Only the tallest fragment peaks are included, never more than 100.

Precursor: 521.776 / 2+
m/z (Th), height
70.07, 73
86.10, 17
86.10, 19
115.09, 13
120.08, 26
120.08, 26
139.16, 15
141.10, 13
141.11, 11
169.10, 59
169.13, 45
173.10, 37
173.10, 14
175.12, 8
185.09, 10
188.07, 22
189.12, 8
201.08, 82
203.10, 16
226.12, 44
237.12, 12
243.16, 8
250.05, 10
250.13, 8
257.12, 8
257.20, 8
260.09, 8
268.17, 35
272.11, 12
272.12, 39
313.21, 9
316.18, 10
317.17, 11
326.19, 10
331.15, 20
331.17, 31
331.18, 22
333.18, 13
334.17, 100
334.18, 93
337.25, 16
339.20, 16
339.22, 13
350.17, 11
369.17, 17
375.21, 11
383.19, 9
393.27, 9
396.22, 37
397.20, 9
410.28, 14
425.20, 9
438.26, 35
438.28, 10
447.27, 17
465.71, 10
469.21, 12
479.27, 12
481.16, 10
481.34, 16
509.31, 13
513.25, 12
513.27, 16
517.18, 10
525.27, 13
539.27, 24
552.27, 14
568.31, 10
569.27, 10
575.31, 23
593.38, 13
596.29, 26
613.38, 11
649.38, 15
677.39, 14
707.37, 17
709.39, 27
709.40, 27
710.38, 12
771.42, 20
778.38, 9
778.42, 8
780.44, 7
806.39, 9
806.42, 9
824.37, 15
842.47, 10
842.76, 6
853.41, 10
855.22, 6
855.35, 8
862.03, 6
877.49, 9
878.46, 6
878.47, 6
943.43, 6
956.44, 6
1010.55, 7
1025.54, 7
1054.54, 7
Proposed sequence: AEAPVAGLPAF
Posterior probability: 0.90
Molecular formula: C49H75N11O14; Calculated mass: 1041.5495 Da; Bond coverage: 9 of 10; Source protein: Transmembrane protein 187 (TMEM187, Q14656); Residues: 41-51; Protein's organism: Homo sapiens; Precursor neutral mass: 1041.537 Da
Peak annotations: 86.10 (immonium L/I) | 120.08 (immonium F) | 173.10 (a2+) | 201.08 (b2+) | 237.12 (y2+) | 268.17 (internal APV) | 272.12 (b3+) | 334.18 (y3+) | 339.20 (internal APVA) | 369.17 (b4+) | 397.20 (internal EAPV) | 447.27 (y4+) | 513.27 (p-NH3++) | 539.27 (b6+) | 575.31 (y6+) | 596.29 (b7+) | 709.39 (b8+) | 771.42 (y8+) | 806.42 (b9+) | 842.47 (y9+) | 877.49 (b10+)

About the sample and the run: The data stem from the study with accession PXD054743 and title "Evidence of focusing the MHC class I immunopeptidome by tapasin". The sample was obtained from Homo sapiens. Protease: none. Recorded on TripleTOF 5600.